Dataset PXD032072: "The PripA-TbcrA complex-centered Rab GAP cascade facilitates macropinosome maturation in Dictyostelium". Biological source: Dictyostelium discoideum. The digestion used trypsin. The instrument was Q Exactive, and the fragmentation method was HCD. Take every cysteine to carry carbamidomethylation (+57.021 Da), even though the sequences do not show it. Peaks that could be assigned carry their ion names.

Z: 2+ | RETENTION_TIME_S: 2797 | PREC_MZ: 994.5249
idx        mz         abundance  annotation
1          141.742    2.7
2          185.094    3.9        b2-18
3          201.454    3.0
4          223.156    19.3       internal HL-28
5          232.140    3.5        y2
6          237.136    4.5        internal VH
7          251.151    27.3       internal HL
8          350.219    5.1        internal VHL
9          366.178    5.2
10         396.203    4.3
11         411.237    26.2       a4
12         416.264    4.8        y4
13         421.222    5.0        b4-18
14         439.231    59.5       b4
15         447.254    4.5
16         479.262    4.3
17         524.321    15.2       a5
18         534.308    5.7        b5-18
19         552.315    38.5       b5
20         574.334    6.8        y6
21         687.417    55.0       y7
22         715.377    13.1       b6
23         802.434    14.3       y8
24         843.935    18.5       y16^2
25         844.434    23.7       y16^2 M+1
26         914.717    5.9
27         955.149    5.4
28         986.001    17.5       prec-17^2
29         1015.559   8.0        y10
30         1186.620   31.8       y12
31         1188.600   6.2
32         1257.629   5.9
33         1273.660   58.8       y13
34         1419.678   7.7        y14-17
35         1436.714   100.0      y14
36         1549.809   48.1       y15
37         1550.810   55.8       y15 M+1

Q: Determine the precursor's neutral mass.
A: Neutral mass = 2 × (m/z − 1.00728) = 1987.035 Da.

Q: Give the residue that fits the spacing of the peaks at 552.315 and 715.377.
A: Observed difference: 163.062. Matching residue: tyrosine (Y). Residue mass: 163.063.

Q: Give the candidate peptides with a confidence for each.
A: TTVHLYSGNNVDLGTALGR, 99%

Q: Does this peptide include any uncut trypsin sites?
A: It has none.

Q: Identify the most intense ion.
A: The peak at m/z 1436.714 is y14: the last 14 residues (YSGNNVDLGTALGR), charge 1+.

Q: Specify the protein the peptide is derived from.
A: Large ribosomal subunit protein eL30 (rpl30, Q55BS9), residues 69 to 87.